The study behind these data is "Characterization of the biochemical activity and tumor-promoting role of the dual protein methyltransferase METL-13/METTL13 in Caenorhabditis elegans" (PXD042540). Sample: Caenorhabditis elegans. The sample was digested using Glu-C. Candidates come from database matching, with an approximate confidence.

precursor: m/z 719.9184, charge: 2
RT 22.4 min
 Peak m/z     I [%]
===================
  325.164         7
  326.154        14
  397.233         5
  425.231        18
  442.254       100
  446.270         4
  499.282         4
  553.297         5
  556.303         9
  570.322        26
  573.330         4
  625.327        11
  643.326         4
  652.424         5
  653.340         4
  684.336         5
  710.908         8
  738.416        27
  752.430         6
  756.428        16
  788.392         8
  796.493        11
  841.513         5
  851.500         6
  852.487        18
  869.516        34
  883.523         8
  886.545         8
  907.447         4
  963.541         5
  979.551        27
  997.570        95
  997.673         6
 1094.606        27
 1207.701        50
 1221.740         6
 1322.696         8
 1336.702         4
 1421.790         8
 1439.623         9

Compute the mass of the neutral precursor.
1437.822 Da, where the mass equals 2 times (m/z − 1.00728).

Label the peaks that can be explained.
{"y5": 570.322, "y7 +LL": 796.493, "y8 +S": 883.523, "b5": 556.303, "b7 +SL": 756.428, "b8 +L": 869.516, "b9 +Q": 997.570, "b10 +P": 1094.606, "b11 +L": 1207.701, "y4-NH3": 425.231, "y5-NH3": 553.297, "b6-H2O": 625.327, "b7-H2O": 738.416, "b8-H2O": 851.500, "b8-NH3": 852.487, "b9-H2O": 979.551, "a8": 841.513, "precursor-H2O++": 710.908}

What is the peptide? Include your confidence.
VTINQSLLQPLNV
Confidence: almost certain, 99%

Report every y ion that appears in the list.
y5, y7 and y8.